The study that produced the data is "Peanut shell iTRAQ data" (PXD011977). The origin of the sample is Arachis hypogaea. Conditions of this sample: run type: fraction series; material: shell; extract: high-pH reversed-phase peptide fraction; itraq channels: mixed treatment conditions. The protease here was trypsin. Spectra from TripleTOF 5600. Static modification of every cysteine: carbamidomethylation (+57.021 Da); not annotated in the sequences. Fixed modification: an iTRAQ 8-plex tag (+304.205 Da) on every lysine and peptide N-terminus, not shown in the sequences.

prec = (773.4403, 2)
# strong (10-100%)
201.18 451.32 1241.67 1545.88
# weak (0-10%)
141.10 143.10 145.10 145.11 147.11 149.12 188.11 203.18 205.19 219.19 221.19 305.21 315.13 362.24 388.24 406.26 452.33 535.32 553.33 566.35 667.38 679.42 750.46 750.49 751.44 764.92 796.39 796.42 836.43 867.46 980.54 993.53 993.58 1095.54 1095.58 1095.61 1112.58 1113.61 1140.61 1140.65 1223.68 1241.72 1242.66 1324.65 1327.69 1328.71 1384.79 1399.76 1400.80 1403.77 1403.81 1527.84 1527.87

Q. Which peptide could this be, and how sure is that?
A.
1. TFNEALDK, firm, 99%

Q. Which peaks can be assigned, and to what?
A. y1 = 451.32, y2 = 566.35, y3 = 679.42, y4 = 750.46, y6 = 993.53, y7 = 1140.61, b1 = 406.26, b2 = 553.33, b3 = 667.38, b4 = 796.42, b5 = 867.46, b6 = 980.54, b7 = 1095.58, b2-H2O = 535.32, precursor-NH3^2+ = 764.92, precursor = 1545.88

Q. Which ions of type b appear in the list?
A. b1, b2, b3, b4, b5, b6 and b7.

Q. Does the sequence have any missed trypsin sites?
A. Zero missed sites.